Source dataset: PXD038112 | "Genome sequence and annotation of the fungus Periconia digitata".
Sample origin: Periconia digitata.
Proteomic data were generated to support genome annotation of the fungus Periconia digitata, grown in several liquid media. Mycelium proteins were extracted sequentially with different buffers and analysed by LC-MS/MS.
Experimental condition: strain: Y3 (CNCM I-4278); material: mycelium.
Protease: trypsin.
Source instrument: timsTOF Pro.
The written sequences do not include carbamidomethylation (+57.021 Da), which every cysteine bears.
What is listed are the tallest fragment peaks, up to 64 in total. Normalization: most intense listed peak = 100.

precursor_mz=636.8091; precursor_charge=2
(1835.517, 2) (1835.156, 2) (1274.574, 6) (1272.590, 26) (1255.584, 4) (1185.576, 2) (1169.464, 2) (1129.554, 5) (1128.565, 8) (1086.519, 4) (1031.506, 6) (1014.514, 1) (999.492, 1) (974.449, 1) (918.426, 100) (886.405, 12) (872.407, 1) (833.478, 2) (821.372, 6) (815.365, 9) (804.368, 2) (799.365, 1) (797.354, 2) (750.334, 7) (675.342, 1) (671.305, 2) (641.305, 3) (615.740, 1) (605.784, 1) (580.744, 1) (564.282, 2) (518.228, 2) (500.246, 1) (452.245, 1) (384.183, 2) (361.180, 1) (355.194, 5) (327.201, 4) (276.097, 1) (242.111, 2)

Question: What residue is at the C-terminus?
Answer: Arginine, written R.

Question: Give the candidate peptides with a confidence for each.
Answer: SGPLPAGEYPER, probability 99%

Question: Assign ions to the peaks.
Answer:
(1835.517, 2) [unknown] (1835.156, 2) [unknown] (1274.574, 6) [unknown] (1272.590, 26) [unknown] (1255.584, 4) [unknown] (1185.576, 2) [y11] (1169.464, 2) [unknown] (1129.554, 5) [unknown] (1128.565, 8) [y10] (1086.519, 4) [unknown] (1031.506, 6) [y9] (1014.514, 1) [unknown] (999.492, 1) [unknown] (974.449, 1) [unknown] (918.426, 100) [y8] (886.405, 12) [unknown] (872.407, 1) [b9] (833.478, 2) [unknown] (821.372, 6) [y7] (815.365, 9) [unknown] (804.368, 2) [unknown] (799.365, 1) [unknown] (797.354, 2) [unknown] (750.334, 7) [y6] (675.342, 1) [unknown] (671.305, 2) [unknown] (641.305, 3) [unknown] (615.740, 1) [unknown] (605.784, 1) [unknown] (580.744, 1) [unknown] (564.282, 2) [unknown] (518.228, 2) [unknown] (500.246, 1) [unknown] (452.245, 1) [b5] (384.183, 2) [y3-NH3] (361.180, 1) [unknown] (355.194, 5) [b4] (327.201, 4) [a4] (276.097, 1) [unknown] (242.111, 2) [b3]

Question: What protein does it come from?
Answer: Uncharacterized protein (PDIGIT_LOCUS9452, A0A9W4UIK0), residues 78 to 89.

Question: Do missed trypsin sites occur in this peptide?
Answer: No missed sites.

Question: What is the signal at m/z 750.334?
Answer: It is y6 at m/z 750.334: the last 6 residues (GEYPER), charge 1+.

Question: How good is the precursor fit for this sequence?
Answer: That is an error of -8.6 ppm, since the calculated m/z is 636.8146.